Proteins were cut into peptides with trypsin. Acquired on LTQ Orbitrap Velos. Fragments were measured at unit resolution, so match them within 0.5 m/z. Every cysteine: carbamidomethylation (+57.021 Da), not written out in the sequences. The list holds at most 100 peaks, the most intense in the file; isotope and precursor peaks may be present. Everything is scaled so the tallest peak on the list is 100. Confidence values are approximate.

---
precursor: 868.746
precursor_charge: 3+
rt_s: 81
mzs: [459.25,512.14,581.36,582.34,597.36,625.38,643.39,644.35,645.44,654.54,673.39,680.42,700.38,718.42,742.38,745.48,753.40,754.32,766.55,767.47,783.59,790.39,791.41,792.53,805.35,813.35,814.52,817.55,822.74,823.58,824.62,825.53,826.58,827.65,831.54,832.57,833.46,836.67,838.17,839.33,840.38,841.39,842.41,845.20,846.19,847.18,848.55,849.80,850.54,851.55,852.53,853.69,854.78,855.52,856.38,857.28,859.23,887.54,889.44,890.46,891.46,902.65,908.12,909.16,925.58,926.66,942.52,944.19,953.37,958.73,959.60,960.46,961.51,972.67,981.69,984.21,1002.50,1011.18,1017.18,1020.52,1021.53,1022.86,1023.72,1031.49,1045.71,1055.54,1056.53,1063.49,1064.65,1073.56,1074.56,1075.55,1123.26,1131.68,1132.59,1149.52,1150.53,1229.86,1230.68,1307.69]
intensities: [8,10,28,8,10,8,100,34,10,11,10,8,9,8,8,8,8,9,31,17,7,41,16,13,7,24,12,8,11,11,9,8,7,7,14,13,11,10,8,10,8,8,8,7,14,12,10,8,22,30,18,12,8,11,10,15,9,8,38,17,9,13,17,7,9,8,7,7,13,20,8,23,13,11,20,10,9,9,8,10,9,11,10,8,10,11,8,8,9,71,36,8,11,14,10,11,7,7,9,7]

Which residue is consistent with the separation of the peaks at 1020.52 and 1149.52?
gap=129.00; residue=glutamate (E); residue mass=129.04

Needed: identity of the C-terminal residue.
Residue: lysine (K).

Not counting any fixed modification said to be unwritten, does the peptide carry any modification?
Yes. Present: acetylation on the N-terminus and oxidation on M18.

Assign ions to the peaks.
643.39 y6+ | 790.39 y7+ +M[+15.9949] | 889.44 y8+ +V | 1020.52 y9+ +M | 1149.52 y10+ +E | 766.55 y14++ | 887.54 y16++ +EL | 944.19 y17++ +I | 1123.26 y21++ | 459.25 b4+ | 960.46 b9+ | 908.12 b17++ | 981.69 b18++ +M[+15.9949] | 625.38 y6-H2O+ | 1002.50 y9-H2O+ | 700.38 b7-H2O+ | 942.52 b9-H2O+ | 1055.54 b10-H2O+ | 1073.56 b10+ or y20++ | 644.35 y6+ isotope | 791.41 y7+ isotope | 890.46 y8+ isotope | 961.51 b9+ isotope | 1056.53 b10-H2O+ isotope | 1150.53 y10+ isotope

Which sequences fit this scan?
[+42.0106]-TTDVTGTIELPEGVEMVM[+15.9949]PGDNIK, probability 99%